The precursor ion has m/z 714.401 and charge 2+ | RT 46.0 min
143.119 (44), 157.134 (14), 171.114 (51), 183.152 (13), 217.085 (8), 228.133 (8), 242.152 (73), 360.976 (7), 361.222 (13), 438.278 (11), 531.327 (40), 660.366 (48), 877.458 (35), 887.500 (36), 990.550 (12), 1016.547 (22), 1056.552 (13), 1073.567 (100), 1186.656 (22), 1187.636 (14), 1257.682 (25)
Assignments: y3 +SVR at 361.222, y5 +GL at 531.327, y6 +E at 660.366, y8 +NI at 887.500, y9 +E at 1016.547, y10 +G at 1073.567, y11 +L at 1186.656, y12 +A at 1257.682, b2 +AV at 171.114, b3 +A at 242.152, y10-NH3 at 1056.552, a2 at 143.119
ID: AVALGENIEGLSVR 0.99
Chemical formula: C61H106N18O21; Calculated monoisotopic mass: 1426.7780 Da; Intensity explained: 80%; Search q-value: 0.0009; Residues the ladder does not order: A1-V2, N7-I8, G10-L11, S12-R14

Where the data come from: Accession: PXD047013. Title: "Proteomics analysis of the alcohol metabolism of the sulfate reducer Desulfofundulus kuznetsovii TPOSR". The specimen is from Desulfofundulus sp. TPOSR. Experimental condition: strain: TPOSR (DSM 110707); genome: GCF_011393055.1; material: cells; treatment: methanol (20 mM) as electron donor; time: mid-exponential phase. Digestion was done with trypsin. Fragment spectra were generated by HCD and measured on Orbitrap Exploris 480.